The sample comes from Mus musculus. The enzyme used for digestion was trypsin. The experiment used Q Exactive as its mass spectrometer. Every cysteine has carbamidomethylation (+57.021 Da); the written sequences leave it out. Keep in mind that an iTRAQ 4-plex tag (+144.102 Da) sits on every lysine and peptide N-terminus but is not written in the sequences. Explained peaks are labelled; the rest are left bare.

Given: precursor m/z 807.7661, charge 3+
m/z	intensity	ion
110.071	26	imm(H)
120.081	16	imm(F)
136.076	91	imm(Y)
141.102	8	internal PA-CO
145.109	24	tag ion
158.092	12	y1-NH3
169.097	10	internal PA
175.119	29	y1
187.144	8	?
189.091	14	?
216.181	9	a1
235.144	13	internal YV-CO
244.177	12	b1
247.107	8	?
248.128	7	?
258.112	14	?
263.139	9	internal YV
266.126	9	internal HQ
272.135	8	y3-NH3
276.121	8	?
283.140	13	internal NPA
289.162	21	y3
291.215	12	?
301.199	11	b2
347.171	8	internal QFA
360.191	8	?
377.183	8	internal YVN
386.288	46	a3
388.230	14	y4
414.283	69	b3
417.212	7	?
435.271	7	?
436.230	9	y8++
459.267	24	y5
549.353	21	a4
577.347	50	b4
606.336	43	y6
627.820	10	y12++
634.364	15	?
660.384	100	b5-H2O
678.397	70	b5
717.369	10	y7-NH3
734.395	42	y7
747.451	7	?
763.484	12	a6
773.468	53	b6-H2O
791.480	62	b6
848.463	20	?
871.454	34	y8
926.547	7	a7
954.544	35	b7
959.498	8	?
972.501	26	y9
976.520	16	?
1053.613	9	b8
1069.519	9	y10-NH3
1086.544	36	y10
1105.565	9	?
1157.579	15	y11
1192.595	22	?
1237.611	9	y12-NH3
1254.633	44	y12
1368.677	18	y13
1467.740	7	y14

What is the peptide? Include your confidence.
{"VGLYTIYVNPANTHQFAVGGR": "secure"}

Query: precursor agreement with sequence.
The error is +1.7 ppm relative to the theoretical m/z of 807.7647.